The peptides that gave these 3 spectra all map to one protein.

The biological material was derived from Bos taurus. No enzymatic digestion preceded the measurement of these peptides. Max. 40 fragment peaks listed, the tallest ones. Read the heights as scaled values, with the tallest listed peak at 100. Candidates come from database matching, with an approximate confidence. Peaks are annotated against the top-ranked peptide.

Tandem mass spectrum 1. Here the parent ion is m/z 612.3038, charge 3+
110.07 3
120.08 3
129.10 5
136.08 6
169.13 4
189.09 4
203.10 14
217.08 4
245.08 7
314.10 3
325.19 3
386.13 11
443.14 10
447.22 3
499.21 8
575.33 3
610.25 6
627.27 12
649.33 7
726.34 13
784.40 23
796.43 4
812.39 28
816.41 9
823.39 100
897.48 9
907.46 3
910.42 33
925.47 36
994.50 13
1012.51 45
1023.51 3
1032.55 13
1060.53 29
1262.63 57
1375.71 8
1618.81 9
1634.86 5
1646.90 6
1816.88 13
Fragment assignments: 386.13 [y3], 499.21 [y4], 627.27 [y5], 726.34 [y6], 823.39 [y7], 910.42 [y8], 1023.51 [y9], 1618.81 [y13], 217.08 [b2], 649.33 [b5], 812.39 [b6], 925.47 [b7], 1012.51 [b8], 610.25 [y5-NH3], 907.46 [b7-H2O], 994.50 [b8-H2O], 189.09 [a2], 784.40 [a6], 897.48 [a7], 325.19 [int(PVQ)], 575.33 [int(PVQIH)], 110.07 [immonium H], 136.08 [immonium Y]
Suggested sequence: TDYRLYLSPVQIHDD
Certainty: 0.99
Could also be: none in contention

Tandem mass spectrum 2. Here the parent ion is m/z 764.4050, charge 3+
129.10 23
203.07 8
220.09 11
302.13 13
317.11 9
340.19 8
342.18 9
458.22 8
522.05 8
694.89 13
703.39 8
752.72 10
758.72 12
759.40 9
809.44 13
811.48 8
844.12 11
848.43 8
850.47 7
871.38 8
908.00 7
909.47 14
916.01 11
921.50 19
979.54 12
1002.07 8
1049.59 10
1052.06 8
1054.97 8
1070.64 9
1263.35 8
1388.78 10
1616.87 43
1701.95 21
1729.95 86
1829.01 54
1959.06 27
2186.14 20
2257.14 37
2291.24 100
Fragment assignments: 220.09 [y2], 703.39 [b7], 850.47 [b8], 921.50 [b9], 1049.59 [b10], 1388.78 [b13], 694.89 [b13++], 1616.87 [b15], 1729.95 [b16], 1829.01 [b17], 979.54 [b18++], 2186.14 [b20], 203.07 [y2-NH3], 317.11 [y3-NH3], 458.22 [b5-H2O], 1701.95 [a16], 758.72 [prec-NH3+++], 340.19 [int(PEI)], 342.18 [int(IPM)]
Suggested sequence: SSTTVKVFAKPEIPMIVENNS
Certainty: 0.99
Could also be: none in contention

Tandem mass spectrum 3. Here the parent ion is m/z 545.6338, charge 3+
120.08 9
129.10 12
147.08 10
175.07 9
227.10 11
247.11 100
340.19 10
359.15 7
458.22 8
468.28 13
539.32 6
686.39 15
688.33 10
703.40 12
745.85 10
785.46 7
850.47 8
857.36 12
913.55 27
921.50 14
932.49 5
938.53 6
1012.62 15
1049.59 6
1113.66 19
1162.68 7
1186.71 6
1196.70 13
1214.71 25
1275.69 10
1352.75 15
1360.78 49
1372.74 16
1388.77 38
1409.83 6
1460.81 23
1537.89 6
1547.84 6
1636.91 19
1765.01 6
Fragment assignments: 247.11 [y2], 932.49 [y8], 1460.81 [y13], 1547.84 [y14], 175.07 [b2], 703.40 [b7], 850.47 [b8], 921.50 [b9], 1049.59 [b10], 1275.69 [b12], 1388.77 [b13], 359.15 [b4-H2O], 458.22 [b5-H2O], 147.08 [a2], 1360.78 [a13], 227.10 [int(PE)], 340.19 [int(PEI)], 468.28 [int(KPEI)], 120.08 [immonium F]
Suggested sequence: SSTTVKVFAKPEIPM
Certainty: 0.99
Could also be: none in contention

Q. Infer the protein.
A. T-cell surface protein tactile (CD96, Q3MHP9).

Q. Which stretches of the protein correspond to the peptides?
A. TDYRLYLSPVQIHDD (211-225), SSTTVKVFAKPEIPM (243-257), SSTTVKVFAKPEIPMIVENNS (243-263).

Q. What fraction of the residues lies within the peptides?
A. Sequence coverage is 6% (36 of 570 residues).